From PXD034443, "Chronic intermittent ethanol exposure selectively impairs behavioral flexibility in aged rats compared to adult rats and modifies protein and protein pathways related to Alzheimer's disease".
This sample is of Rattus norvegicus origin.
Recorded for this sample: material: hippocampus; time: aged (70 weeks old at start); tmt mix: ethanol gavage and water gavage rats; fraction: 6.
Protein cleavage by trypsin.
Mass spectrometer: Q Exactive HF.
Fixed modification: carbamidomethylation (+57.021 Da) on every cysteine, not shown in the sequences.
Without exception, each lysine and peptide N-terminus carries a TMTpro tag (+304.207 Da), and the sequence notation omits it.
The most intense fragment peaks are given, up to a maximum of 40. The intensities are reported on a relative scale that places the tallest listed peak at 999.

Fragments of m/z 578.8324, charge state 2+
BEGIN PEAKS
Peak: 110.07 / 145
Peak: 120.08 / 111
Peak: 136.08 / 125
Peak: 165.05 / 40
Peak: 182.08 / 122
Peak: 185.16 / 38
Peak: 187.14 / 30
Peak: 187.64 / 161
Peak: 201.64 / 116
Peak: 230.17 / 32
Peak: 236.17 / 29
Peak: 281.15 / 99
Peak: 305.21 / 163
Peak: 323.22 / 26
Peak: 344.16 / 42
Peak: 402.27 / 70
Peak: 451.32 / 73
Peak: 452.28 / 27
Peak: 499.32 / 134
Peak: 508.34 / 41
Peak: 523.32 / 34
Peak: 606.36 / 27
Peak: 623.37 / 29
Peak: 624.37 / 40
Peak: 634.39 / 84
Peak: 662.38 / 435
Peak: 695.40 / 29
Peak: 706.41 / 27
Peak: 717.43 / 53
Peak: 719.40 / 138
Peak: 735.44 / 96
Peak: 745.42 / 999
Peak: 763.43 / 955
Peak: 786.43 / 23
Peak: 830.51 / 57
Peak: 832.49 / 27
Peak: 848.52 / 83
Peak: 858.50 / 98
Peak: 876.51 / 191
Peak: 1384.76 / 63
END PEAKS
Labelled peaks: 182.08 y1 +Y, 281.15 y2 +V, 402.27 b1 +P, 499.32 b2 +P, 662.38 b3 +Y, 763.43 b4 +T, 876.51 b5 +I, 745.42 b4-H2O, 858.50 b5-H2O, 634.39 a3, 735.44 a4, 848.52 a5, 136.08 imm Y, 305.21 tag ion
Match: PPYTIVY
Match confidence: 0.99
Modified residues: only the fixed ones
Formula: C51[13C]7H86N8[15N]2O14
Error: +0.2 ppm
Matched intensity: 71%
Bonds covered: 6 of 6
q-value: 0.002
Measured neutral mass: 1155.650 Da
Specificity: one end was not made by the enzyme
Residues whose order the peaks leave open: none